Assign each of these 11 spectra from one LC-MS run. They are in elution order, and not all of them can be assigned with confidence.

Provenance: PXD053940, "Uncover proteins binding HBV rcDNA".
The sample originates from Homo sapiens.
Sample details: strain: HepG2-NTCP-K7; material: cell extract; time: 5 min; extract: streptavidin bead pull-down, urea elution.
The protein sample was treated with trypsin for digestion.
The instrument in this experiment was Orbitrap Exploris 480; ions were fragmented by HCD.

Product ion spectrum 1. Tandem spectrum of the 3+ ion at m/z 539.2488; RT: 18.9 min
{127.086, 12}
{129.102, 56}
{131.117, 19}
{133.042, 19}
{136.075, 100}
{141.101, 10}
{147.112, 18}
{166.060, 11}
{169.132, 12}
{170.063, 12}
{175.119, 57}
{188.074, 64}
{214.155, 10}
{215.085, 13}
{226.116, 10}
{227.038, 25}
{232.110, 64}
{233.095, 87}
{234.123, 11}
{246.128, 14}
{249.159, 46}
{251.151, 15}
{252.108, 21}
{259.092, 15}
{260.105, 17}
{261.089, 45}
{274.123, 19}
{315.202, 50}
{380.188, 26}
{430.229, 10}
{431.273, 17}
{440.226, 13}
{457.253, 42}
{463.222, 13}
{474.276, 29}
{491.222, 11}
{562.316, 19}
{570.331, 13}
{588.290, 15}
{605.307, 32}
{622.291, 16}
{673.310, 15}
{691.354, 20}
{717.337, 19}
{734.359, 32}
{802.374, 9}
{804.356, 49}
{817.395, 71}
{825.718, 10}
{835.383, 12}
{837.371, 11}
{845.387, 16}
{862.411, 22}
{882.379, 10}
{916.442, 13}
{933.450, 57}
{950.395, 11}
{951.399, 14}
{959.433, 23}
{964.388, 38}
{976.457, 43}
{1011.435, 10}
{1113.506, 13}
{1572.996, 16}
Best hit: MEELHNQEMQK(+43.01)R, very likely, 90%
Formula: C64H106N22O23S2; Intensity explained: 32%; Bond coverage: 8 of 11
Labelled peaks:
ion	m/z
a2+	233.095
y1+	175.119
b2+	261.089
y7+	976.457
y3-NH3+	457.253
y4+	605.307
y5+	734.359
y3+	474.276
int. ELH	380.188
y7-NH3+	959.433
y6+	862.411
y5-NH3+	717.337
y6-NH3+	845.387
y4-NH3+	588.290
y8+	1113.506
b8+	1011.435
b7+	882.379

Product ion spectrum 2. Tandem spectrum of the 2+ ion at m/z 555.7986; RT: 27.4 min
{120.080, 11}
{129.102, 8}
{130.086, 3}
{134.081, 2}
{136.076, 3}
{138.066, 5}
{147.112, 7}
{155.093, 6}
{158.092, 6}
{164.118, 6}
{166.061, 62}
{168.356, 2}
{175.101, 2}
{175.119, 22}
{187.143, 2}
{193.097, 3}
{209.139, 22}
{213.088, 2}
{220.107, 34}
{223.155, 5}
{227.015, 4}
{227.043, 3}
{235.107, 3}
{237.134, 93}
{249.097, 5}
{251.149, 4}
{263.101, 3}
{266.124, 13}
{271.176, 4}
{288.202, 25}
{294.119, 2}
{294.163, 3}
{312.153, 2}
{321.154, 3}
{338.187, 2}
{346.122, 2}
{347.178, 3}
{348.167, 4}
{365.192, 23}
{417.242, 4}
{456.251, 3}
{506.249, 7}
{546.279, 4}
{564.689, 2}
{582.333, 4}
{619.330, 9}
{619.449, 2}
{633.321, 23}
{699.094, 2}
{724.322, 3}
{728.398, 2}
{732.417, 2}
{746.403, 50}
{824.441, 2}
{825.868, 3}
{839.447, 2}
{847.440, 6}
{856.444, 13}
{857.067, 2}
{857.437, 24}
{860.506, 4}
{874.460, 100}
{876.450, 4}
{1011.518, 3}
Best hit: VHQLSEELR, near certain, 99%
Formula: C47H79N15O16; Intensity explained: 63%; Bond coverage: 7 of 8
Labelled peaks:
ion	m/z
y7+	874.460
b2+	237.134
y6+	746.403
y2+	288.202
y7-NH3+	857.437
y5+	633.321
b3+	365.192
a2+	209.139
y1+	175.119
int. HQ	266.124
y7-H2O+	856.444
y1-NH3+	158.092
y3+	417.242
y2-NH3+	271.176
b3-NH3+	348.167
y8+	1011.518
b3-H2O+	347.178
int. SEE	346.122
y6-H2O+	728.398

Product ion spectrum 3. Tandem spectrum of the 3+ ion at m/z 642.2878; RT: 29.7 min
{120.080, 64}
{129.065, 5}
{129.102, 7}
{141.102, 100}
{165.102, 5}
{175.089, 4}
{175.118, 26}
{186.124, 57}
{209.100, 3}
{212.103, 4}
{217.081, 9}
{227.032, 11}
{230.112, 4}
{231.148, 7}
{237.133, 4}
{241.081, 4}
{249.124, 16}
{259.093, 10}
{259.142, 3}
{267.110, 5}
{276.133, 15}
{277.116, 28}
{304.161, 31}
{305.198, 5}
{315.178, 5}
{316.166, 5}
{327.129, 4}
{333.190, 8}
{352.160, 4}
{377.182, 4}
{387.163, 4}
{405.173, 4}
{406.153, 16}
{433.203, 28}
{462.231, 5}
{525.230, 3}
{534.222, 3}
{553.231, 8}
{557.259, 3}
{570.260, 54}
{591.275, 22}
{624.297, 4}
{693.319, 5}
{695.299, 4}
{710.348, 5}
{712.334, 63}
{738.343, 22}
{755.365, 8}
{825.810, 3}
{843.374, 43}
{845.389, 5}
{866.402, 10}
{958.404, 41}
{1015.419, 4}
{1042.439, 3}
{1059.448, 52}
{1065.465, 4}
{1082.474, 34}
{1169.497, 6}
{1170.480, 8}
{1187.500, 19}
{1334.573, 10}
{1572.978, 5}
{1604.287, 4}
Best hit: (+57.02)-KFEEFQTDMAAHEER, very likely, 85%; or K(+57.02)FEEFQTDMAAHEER, long shot, 5%
Formula: C82H121N23O29S; Intensity explained: 76%; Bond coverage: 13 of 14
Labelled peaks, taking the likeliest candidate:
ion	m/z
imm F	120.080
y6+	712.334
b1+	186.124
y4+	570.260
y9+	1059.448
y7+	843.374
y8+	958.404
b8+	1082.474
y2+	304.161
y3+	433.203
int. FE	277.116
y1+	175.118
b4+	591.275
b5+	738.343
y10+	1187.500
int. FE-CO	249.124
int. FQ	276.133
int. EE	259.093
y11+	1334.573
b6+	866.402
int. TD	217.081
y10-NH3+	1170.480
b2+	333.190
y4-NH3+	553.231
y10-H2O+	1169.497
b2-H2O+	315.178
b3+	462.231
b2-NH3+	316.166
a2+	305.198
int. HE	267.110
a5+	710.348
int. EFQ-H2O	387.163
int. QT	230.112
int. QT-H2O	212.103
int. EE-H2O	241.081
int. EFQ	405.173
int. FQT	377.182
int. AH	209.100

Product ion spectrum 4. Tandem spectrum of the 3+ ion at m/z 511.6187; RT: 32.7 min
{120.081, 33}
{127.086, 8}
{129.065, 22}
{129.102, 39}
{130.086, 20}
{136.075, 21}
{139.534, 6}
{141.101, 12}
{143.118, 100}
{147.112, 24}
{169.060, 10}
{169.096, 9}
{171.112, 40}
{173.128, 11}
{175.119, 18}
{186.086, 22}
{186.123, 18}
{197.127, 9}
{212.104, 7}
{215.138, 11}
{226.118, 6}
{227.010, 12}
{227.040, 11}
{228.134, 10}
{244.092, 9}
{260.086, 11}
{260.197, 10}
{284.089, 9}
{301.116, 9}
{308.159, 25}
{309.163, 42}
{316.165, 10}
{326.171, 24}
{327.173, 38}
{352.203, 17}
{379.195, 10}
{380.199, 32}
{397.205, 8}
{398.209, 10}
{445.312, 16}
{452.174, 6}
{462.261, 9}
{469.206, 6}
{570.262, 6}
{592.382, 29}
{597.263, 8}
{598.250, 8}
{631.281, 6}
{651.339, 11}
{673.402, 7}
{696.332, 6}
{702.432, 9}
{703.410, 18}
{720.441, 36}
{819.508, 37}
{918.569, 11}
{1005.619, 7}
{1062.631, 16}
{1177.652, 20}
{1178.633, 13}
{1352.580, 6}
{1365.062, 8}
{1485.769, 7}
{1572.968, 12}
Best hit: VAGQDGSVVQFK(+57.02)IK, very likely, 90%
Formula: C68H113N19O21; Intensity explained: 53%; Bond coverage: 12 of 13
Labelled peaks:
ion	m/z
a2+	143.118
b2+	171.112
y1-H2O+	129.102
y6+	819.508
y5+	720.441
imm F	120.081
y4+	592.382
y1+	147.112
int. GQ	186.086
int. AG	129.065
y1-NH3+	130.086
y10+	1177.652
y5-NH3+	703.410
y3+	445.312
y9+	1062.631
y7+	918.569
int. DGS	260.086
y2+	260.197
b3+	228.134
int. GQD	301.116
int. QD	244.092
b7-NH3+	598.250
b7-H2O+	597.263
y8+	1005.619
b8-H2O+	696.332

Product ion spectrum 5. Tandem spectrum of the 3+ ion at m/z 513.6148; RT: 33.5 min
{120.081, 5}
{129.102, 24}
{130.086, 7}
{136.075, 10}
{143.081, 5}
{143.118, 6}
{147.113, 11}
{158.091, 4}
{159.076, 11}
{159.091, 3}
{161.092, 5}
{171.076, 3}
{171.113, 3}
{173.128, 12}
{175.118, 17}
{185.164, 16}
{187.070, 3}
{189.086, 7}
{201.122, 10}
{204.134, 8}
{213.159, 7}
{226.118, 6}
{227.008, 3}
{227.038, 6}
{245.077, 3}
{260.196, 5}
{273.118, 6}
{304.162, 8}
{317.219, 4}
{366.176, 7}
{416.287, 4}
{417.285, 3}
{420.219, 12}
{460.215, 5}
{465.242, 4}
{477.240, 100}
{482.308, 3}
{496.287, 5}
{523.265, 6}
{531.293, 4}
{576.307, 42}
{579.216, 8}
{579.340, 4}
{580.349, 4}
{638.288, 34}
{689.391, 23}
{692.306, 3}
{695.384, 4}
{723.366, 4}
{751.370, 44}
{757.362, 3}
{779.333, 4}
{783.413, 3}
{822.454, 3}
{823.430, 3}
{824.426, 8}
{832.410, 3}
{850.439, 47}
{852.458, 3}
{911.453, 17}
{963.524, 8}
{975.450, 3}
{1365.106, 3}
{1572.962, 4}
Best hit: (+57.02)-SQIHDIVLVGGSTR, likely, 70%
Labelled peaks:
ion	m/z
y5+	477.240
b7+	850.439
b6+	751.370
y6+	576.307
b5+	638.288
y7+	689.391
y1+	175.118
int. IV-CO	185.164
y4+	420.219
b8+	963.524
int. IV	213.159
int. IHD	366.176
int. ST	189.086
b4+	523.265
b2+	273.118
int. ST-CO	161.092
y5-NH3+	460.215
int. HDIV	465.242
y1-NH3+	158.091
int. ST-H2O	171.076

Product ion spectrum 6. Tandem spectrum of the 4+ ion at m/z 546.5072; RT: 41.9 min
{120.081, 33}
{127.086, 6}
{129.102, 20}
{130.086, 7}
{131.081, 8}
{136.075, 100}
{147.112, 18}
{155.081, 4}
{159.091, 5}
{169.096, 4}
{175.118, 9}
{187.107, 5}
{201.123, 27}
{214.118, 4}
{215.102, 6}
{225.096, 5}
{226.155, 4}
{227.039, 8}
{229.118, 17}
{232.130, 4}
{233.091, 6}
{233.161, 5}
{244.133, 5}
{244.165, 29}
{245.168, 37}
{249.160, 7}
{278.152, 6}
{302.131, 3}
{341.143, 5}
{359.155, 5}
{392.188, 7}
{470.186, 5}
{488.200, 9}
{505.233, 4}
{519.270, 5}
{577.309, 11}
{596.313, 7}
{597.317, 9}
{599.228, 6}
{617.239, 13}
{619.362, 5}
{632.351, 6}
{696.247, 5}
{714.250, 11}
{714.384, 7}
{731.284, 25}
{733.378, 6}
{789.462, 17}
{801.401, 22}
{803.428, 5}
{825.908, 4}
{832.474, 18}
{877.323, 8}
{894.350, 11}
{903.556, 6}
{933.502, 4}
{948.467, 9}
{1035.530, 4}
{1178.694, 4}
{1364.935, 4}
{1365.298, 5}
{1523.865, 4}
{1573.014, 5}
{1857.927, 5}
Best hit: KDDEENYLDLFSHK(+57.02)NMK, likely, 65%; or KDDEENYLDLFSH(+57.02)KNMK, long shot, 5%
Labelled peaks, taking the likeliest candidate:
ion	m/z
imm Y	136.075
imm F	120.081
int. LD-CO	201.123
b6+	731.284
y6+	801.401
y1-H2O+	129.102
y1+	147.112
int. LD	229.118
b5+	617.239
y4+	577.309
b6-NH3+	714.250
b7+	894.350
y7+	948.467
b4+	488.200
b7-NH3+	877.323
y1-NH3+	130.086
b5-H2O+	599.228
y2+	278.152
b3-H2O+	341.143
b2+	244.133
b3+	359.155
int. SH	225.096
b4-H2O+	470.186

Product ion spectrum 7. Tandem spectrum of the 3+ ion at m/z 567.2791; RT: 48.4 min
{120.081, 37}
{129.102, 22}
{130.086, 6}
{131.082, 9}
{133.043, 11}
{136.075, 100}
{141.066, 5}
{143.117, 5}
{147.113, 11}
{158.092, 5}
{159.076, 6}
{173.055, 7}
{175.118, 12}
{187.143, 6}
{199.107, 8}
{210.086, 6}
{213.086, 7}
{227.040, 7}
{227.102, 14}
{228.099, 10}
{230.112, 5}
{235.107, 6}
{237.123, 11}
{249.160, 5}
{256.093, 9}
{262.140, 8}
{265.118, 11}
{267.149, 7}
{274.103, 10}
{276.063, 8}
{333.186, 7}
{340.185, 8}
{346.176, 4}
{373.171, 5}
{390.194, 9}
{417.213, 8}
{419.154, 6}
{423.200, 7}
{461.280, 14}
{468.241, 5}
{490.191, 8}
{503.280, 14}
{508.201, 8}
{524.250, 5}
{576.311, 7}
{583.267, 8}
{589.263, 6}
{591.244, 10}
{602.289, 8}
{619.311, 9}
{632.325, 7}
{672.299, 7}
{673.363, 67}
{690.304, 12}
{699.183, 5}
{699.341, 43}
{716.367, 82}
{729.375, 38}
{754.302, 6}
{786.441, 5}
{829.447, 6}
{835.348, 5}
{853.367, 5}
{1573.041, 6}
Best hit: DGTYAVTYIPDK(+43.01)TGR, very likely, 85%
Formula: C74H114N20O26; Intensity explained: 48%; Bond coverage: 8 of 14
Labelled peaks:
ion	m/z
imm Y	136.075
y6+	716.367
y6-NH3+	699.341
b7-H2O+	690.304
y1+	175.118
int. TY-CO	237.123
int. TY	265.118
b3+	274.103
y5+	619.311
b3-H2O+	256.093
int. GT-CO	131.082
b5-H2O+	490.191
y5-NH3+	602.289
b5+	508.201
int. PD	213.086
y3+	333.186
b2+	173.055
int. GT	159.076
int. YA	235.107
y7+	829.447
b4-H2O+	419.154
b6-H2O+	589.263
int. GT-H2O	141.066
b8-H2O+	853.367
y1-NH3+	158.092

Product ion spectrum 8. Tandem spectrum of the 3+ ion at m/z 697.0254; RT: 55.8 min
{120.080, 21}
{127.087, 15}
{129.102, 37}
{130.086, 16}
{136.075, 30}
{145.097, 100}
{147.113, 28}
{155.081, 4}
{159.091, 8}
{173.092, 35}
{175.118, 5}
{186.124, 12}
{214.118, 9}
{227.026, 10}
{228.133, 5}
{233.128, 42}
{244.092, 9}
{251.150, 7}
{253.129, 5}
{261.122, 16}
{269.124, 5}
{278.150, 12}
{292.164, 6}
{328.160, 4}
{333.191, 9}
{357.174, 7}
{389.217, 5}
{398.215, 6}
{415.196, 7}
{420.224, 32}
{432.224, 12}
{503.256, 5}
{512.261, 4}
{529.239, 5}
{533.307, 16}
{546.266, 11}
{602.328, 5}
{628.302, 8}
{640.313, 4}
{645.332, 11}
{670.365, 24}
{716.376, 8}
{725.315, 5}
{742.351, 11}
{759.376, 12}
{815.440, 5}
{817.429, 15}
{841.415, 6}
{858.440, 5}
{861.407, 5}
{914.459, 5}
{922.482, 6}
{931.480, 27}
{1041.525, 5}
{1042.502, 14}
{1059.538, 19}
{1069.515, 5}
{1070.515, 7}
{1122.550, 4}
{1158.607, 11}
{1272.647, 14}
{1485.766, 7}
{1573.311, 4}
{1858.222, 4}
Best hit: TAPYK(+43.01)NVNVQNFHISWK, very likely, 90%
Formula: C96H141N27O26; Intensity explained: 78%; Bond coverage: 12 of 16
Labelled peaks:
ion	m/z
a2+	145.097
int. PY-CO	233.128
y1-H2O+	129.102
b2+	173.092
y3+	420.224
imm Y	136.075
y1+	147.113
b8+	931.480
y5+	670.365
imm F	120.080
y8+	1059.538
y4+	533.307
int. PY	261.122
y1-NH3+	130.086
b7+	817.429
b11+	1272.647
y8-NH3+	1042.502
int. PYK(+43.01)NVN	759.376
int. PYK(+43.01)	432.224
int. NV-CO	186.124
int. PYK(+43.01)NV	645.332
b10+	1158.607
int. PYK(+43.01)N	546.266
y2+	333.191
int. NV	214.118
imm W	159.091
b11-NH3++	628.302
b4-H2O+	415.196
y12+	1485.766
int. HI	251.150
y7-NH3+	914.459
int. VQ	228.133
y8-H2O+	1041.525
b2-H2O+	155.081
int. NVN	328.160
int. NFHI	512.261

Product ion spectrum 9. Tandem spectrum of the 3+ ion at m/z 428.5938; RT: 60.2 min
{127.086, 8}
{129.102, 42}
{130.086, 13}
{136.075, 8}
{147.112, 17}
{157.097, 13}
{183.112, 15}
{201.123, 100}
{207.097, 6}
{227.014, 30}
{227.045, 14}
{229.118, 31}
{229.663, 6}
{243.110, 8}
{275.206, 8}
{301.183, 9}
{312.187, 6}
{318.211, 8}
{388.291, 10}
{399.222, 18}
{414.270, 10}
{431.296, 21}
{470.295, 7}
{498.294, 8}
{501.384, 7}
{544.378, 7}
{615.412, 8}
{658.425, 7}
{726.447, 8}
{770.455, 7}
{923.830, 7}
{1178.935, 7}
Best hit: DLIGVQNLLK(+43.01)K, very likely, 90%
Formula: C57H102N16O17; Intensity explained: 67%; Bond coverage: 8 of 10
Labelled peaks:
ion	m/z
a2+	201.123
y1-H2O+	129.102
b2+	229.118
y3+	431.296
b4+	399.222
y1+	147.112
y1-NH3+	130.086
int. GV	157.097
y3-NH3+	414.270
y2-NH3+	301.183
y2+	318.211
b5+	498.294
int. QN	243.110
y4+	544.378
y5+	658.425
a5+	470.295

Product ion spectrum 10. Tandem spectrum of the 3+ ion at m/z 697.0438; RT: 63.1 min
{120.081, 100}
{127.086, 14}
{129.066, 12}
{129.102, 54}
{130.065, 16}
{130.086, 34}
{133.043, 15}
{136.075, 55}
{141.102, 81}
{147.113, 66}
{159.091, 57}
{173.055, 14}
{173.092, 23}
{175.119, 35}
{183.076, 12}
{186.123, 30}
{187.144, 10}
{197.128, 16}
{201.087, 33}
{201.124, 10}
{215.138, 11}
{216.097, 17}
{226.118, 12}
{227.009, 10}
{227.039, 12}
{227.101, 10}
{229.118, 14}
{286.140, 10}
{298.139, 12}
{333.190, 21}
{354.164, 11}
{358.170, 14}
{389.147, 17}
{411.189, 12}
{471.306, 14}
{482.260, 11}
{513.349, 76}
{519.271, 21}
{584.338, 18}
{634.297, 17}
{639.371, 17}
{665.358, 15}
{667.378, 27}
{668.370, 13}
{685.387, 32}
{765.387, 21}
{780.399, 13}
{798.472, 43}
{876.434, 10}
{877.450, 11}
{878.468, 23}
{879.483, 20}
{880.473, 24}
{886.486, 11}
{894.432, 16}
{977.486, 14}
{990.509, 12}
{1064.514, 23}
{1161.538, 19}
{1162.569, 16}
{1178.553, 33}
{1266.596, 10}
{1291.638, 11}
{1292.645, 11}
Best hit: (+57.02)-KGDILTLLNSTNKDWWK, likely, 65%; or K(+57.02)GDILTLLNSTNKDWWK, long shot, 5%
Labelled peaks, taking the likeliest candidate:
ion	m/z
y1+	147.113
imm W	159.091
y1-H2O+	129.102
b7+	798.472
y1-NH3+	130.086
y9+	1178.553
b6+	685.387
b1+	186.123
b6-H2O+	667.378
y8+	1064.514
y2+	333.190
y3+	519.271
y9-NH3+	1161.538
b5+	584.338
y4+	634.297
b3+	358.170
y7+	977.486
b2-NH3+	226.118
y10+ isotope	1292.645
y10+	1291.638
int. GDI	286.140
y6+	876.434

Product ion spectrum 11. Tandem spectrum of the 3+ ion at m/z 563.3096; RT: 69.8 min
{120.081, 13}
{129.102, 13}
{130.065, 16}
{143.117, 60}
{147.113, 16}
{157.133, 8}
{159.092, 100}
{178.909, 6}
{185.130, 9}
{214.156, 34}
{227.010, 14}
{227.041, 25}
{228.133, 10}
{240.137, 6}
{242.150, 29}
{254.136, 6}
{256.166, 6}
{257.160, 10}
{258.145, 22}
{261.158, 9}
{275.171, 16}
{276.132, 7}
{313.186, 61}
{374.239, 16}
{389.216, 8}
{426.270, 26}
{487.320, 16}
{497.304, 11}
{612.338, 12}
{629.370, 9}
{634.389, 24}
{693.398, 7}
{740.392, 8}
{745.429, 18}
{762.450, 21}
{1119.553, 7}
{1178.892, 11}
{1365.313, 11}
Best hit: (+57.02)-LAALADQWQFLVQK, likely, 75%
Labelled peaks:
ion	m/z
imm W	159.092
b3+	313.186
a1+	143.117
a2+	214.156
b2+	242.150
b4+	426.270
y5+	634.389
y2-NH3+	258.145
y6+	762.450
y6-NH3+	745.429
y2+	275.171
y1+	147.113
y4+	487.320
y3+	374.239
imm F	120.081
y1-H2O+	129.102
b6+	612.338
b5+	497.304
int. VQ	228.133
y2-H2O+	257.160
int. FL	261.158
int. AL	185.130
b7+	740.392
int. AL-CO	157.133
int. QFL	389.216
int. QF	276.132
int. AAL	256.166